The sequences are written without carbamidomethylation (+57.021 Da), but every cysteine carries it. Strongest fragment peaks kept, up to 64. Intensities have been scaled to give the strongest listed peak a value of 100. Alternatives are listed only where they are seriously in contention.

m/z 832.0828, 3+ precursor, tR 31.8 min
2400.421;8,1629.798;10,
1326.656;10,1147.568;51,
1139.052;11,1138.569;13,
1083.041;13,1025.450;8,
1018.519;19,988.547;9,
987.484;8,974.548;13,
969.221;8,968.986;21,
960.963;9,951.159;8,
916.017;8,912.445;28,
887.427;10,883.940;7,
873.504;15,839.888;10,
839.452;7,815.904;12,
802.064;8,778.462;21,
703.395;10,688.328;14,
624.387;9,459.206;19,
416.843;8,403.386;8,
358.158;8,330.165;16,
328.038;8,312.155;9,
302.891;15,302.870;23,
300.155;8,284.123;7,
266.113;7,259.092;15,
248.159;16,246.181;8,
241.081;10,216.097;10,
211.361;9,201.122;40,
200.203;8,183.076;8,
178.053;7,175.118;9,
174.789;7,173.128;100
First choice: TVEEVLGHFGVNESTGLSLEQVK plus a sodium ion in place of a proton (+21.982 Da), site not determined
Confidence: 90%
Source protein: Sarcoplasmic/endoplasmic reticulum calcium ATPase 2 (Atp2a2, O55143) | Taxon: Mus musculus
Annotation:
173.128	a2
201.122	b2
241.081	EE-H2O internal
246.181	y2
259.092	EE internal
312.155	b3-H2O
330.165	b3
358.158	VEE internal
459.206	b4
703.395	y6
839.888	b16^2
873.504	y8
883.940	y16^2
887.427	b17-H2O^2
912.445	y17^2
968.986	y18^2
974.548	y9
987.484	b19-H2O^2
1018.519	y19^2
1083.041	y20^2
1139.052	y21-NH3^2
1147.568	y21^2
1326.656	y12
1629.798	y15

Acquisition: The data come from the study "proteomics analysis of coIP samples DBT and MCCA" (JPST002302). Taxonomy: Mus musculus. Recorded for this sample: genotype: wild type; treatment: anti-MCCA antibody pull-down. The peptides come from proteins digested with trypsin. The peptide ions were fragmented by HCD; the mass spectrometer was Q Exactive.